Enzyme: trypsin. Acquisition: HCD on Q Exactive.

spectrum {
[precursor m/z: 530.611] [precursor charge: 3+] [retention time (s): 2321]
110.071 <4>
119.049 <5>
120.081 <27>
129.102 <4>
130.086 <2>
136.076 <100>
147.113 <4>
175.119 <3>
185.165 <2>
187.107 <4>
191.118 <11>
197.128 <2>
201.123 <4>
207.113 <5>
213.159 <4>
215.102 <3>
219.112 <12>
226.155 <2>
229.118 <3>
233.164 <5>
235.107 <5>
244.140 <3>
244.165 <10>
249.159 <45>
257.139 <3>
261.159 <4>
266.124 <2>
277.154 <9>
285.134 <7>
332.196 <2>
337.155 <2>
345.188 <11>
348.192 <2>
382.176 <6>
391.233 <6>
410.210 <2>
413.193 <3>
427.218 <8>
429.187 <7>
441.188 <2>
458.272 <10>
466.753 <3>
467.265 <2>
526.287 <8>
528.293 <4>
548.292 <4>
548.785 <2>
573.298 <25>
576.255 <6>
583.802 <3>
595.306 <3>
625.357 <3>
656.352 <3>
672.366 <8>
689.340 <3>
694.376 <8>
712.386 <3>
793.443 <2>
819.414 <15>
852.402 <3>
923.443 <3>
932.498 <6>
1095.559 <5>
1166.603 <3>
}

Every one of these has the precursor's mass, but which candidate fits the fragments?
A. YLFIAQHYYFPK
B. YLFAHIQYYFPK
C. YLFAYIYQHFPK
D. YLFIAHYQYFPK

Answer: C

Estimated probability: 99%
Identified fragments:
* 110.071 = imm H
* 120.081 = imm F
* 129.102 = y1-H2O
* 130.086 = y1-NH3
* 136.076 = imm Y
* 147.113 = y1
* 191.118 = int FA-CO
* 207.113 = int AY-CO
* 219.112 = int FA
* 226.155 = y2-H2O
* 233.164 = int LF-CO
* 235.107 = int AY
* 244.165 = y2
* 249.159 = a2
* 257.139 = int HF-CO
* 261.159 = int LF
* 266.124 = int QH
* 277.154 = b2
* 285.134 = int HF
* 332.196 = int LFA
* 348.192 = int AYI
* 382.176 = int FAY
* 391.233 = y3
* 410.210 = y6++
* 413.193 = int QHF
* 429.187 = int YQH
* 466.753 = y7++
* 528.293 = y4
* 576.255 = int YQHF
* 583.802 = y9++
* 656.352 = y5
* 819.414 = y6
* 932.498 = y7
* 1095.559 = y8
* 1166.603 = y9